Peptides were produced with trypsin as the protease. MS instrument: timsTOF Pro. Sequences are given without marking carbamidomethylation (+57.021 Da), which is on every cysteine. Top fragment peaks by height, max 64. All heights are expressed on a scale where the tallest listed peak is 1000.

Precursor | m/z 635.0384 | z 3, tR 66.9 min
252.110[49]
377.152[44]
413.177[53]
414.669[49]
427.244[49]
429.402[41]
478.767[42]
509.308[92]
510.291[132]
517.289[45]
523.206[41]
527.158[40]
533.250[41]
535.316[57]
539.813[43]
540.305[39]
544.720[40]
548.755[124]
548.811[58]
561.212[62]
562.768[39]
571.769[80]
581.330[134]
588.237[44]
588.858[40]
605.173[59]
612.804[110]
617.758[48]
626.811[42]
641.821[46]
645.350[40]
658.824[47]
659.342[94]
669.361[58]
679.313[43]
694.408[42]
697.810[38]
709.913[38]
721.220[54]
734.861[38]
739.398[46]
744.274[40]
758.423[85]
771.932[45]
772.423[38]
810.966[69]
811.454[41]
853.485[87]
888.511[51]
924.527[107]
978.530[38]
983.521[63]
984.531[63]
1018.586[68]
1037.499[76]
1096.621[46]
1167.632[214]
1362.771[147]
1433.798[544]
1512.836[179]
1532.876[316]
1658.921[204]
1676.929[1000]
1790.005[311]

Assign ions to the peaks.
510.291,y4
581.330,y5 +A
694.408,y6 +L
1018.586,y9 +PNL
1362.771,y12 +STR
1433.798,y13 +A
1532.876,y14 +V
1676.929,y16 +GS
1790.005,y17 +L
1096.621,b11
548.811,b11^2
758.423,y14-NH3^2
1658.921,y16-H2O
539.813,b11-H2O^2
540.305,b11-NH3^2
509.308,int. PNLLA

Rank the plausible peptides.
#1 ILGSVASTRPNLLAYSIK (prob. 0.99)

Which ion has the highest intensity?
The peak at m/z 1676.929 is y16: the last 16 residues (GSVASTRPNLLAYSIK), charge 1+.

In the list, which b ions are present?
b11.